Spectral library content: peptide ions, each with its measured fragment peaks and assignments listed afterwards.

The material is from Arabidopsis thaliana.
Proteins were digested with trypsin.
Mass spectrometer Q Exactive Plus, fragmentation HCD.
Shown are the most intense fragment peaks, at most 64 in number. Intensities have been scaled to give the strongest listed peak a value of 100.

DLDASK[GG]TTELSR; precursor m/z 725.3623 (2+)
110.072 -- 14
120.081 -- 9
129.102 -- 32
130.086 -- 11
131.118 -- 9
136.076 -- 16
141.102 -- 8
147.112 -- 16
175.119 -- 31 y1
187.143 -- 34
201.123 -- 47 a2
215.139 -- 17
229.118 -- 28 b2
231.096 -- 10
232.140 -- 100
233.164 -- 10
244.165 -- 12
262.151 -- 9 y2
344.145 -- 34 b3
347.166 -- 16
371.202 -- 9
375.234 -- 13 y3
458.198 -- 12
476.208 -- 23
518.278 -- 11 y8^2
526.811 -- 11
544.782 -- 12 y9-H2O^2
553.793 -- 15 y9^2
558.806 -- 21
589.297 -- 28
602.801 -- 11 y10-NH3^2
605.322 -- 16 y5
611.303 -- 11 y10^2
655.759 -- 9
656.260 -- 13
659.322 -- 9
668.336 -- 27
675.287 -- 14
684.299 -- 17
686.323 -- 9
689.288 -- 21
692.310 -- 23
696.853 -- 12
697.802 -- 15
700.315 -- 17
701.315 -- 58
706.370 -- 47 y6
716.337 -- 21
717.353 -- 15
718.348 -- 18
948.499 -- 20 y7
971.996 -- 9
1016.497 -- 10
1017.510 -- 13
1035.540 -- 46 y8
1036.530 -- 9
1087.526 -- 13
1088.549 -- 28
1106.571 -- 15 y9
1116.602 -- 9
1165.558 -- 10
1221.601 -- 18 y10
1222.586 -- 10
1236.588 -- 12
Estimated probability: 99%

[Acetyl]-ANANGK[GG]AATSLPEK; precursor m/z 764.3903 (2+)
101.071 -- 13
109.237 -- 12
110.071 -- 16
120.080 -- 16
129.102 -- 57 y1-H2O
130.086 -- 21 y1-NH3
143.118 -- 16
147.113 -- 49 y1
175.119 -- 23
186.087 -- 15 int(NA)
199.180 -- 26
228.097 -- 38 b2
232.139 -- 12
271.140 -- 21 a3
299.134 -- 32 b3
301.113 -- 19
373.208 -- 100 y3
384.510 -- 17
439.049 -- 14
561.252 -- 15
573.322 -- 14 y5
578.814 -- 20
579.324 -- 18
614.326 -- 15
639.249 -- 13
698.864 -- 14 y13-H2O^2
705.836 -- 14
707.360 -- 20
707.866 -- 35 y13^2
711.325 -- 17
714.348 -- 15
730.331 -- 19
745.406 -- 22 y7
746.392 -- 36
754.876 -- 24
755.375 -- 44
816.445 -- 45 y8
846.865 -- 12
950.842 -- 14
960.452 -- 14
980.469 -- 15
1059.572 -- 18
1115.602 -- 25 y10
1156.633 -- 61
Estimated probability: 99%